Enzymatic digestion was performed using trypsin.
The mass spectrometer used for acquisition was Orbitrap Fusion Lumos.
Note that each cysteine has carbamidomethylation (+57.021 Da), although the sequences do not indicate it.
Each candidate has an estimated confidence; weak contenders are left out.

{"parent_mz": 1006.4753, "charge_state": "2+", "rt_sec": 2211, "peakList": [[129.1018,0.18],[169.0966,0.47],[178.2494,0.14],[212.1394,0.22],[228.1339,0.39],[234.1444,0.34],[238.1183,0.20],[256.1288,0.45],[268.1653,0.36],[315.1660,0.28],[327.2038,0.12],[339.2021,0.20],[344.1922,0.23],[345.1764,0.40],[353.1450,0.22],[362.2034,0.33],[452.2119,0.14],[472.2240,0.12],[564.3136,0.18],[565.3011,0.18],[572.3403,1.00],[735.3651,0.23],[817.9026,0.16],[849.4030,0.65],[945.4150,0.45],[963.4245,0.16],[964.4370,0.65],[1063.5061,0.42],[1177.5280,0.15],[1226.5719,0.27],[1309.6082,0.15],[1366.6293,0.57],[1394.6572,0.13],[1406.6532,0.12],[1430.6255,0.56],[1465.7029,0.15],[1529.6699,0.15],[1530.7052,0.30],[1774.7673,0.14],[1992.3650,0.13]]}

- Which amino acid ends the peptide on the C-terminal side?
  It is lysine (K).

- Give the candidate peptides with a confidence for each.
  INSPAVGM[Oxidation]YVDNM[Dioxidation]PIQSK
P(correct): 90%

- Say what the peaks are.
    129.1018 y1-H2O
  169.0966 internal PA
  228.1339 b2
  234.1444 y2
  238.1183 internal SPA-H2O
  256.1288 internal SPA
  268.1653 internal PAV
  315.1660 b3
  339.2021 internal PIQ
  344.1922 y3-H2O
  345.1764 y3-NH3
  362.2034 y3
  472.2240 internal PAVGM[Oxidation]
  564.3136 b6-H2O
  565.3011 b6-NH3
  572.3403 y5
  735.3651 y6
  849.4030 y7
  964.4370 y8
  1063.5061 y9
  1226.5719 y10
  1309.6082 y11-CH4SO
  1366.6293 y12-CH4SO
  1430.6255 y12
  1465.7029 y13-CH4SO

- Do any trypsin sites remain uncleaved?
  Missed sites: 0.